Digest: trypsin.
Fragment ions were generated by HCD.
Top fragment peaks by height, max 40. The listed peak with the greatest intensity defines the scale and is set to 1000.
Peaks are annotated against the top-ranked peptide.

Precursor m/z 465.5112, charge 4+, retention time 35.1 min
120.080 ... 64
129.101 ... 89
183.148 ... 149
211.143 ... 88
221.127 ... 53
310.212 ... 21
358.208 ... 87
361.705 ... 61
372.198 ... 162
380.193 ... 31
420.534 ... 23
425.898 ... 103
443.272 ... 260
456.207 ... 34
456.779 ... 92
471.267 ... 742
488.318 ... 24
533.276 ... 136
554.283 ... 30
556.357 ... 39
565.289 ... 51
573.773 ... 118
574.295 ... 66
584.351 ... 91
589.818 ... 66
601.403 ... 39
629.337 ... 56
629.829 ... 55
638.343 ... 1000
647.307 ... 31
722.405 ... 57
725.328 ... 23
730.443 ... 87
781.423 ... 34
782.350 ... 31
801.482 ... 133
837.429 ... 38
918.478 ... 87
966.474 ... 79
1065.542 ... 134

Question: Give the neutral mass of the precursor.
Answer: Computed: 1858.016 Da. Method: (m/z − 1.00728) × 4.

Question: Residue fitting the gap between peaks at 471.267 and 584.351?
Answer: The match is leucine or isoleucine (L/I): gap 113.084, residue mass 113.084.

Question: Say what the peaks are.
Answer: y3 +PNK = 358.208 | y6 +ARH = 722.405 | y6++ = 361.705 | y7 +D = 837.429 | y8 +E = 966.474 | y9 +V = 1065.542 | y9++ = 533.276 | y10++ +I = 589.818 | y11++ +P = 638.343 | y11+++ = 425.898 | b3 +RTN = 372.198 | b4 +V = 471.267 | b5 +I = 584.351 | y1-H2O = 129.101 | y11-H2O++ = 629.337 | y11-NH3++ = 629.829 | a4 = 443.272 | a5 = 556.357 | internal IP-CO = 183.148 | internal IP = 211.143 | internal VIP = 310.212 | internal PIVED = 554.283

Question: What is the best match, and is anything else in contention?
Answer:
1) RTNVIPIVEDARHPNK, probability 99%
Likely co-fragmented peptide: KAELLLSR/2 at m/z 465.29, with y4 = 488.318 | y5 = 601.403 | y6 = 730.443 | y7 = 801.482